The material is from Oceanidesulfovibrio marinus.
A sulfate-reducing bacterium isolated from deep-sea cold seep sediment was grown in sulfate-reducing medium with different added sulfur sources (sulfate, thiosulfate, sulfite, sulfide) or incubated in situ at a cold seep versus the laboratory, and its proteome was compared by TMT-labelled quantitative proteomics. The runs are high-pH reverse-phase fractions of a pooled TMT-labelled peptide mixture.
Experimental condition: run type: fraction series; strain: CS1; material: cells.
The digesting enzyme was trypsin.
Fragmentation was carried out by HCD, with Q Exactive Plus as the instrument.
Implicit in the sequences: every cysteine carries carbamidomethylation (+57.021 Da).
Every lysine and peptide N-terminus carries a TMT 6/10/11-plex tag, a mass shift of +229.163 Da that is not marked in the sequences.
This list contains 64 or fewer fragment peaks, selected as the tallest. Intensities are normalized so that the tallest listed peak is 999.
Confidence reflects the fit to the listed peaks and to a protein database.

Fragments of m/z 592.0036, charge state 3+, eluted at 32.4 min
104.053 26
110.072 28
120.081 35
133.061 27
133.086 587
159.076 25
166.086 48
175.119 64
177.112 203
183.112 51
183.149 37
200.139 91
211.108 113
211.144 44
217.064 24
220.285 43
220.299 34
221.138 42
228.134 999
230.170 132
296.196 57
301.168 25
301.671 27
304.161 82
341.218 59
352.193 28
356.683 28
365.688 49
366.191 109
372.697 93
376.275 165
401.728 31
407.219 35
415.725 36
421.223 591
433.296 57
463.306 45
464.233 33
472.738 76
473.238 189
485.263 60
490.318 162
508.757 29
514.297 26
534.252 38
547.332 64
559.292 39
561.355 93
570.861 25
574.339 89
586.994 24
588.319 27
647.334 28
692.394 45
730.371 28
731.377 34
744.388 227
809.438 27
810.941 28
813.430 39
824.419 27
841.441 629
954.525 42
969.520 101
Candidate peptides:
  EQTPGAVGIMAGGK [0.90]
Molecular formula: C71[13C]8H134N18[15N]2O23S | Monoisotopic mass: 1772.9860 Da | Mass error: +1.6 ppm | Taxon: Oceanidesulfovibrio marinus
Peak identities:
y1+	376.28
y3+	490.32
intact tag	230.17
b8+	969.52
y4+	561.36
y2+	433.30
y5+	692.39
b6+	813.43
b3+	588.32
imm. M	104.05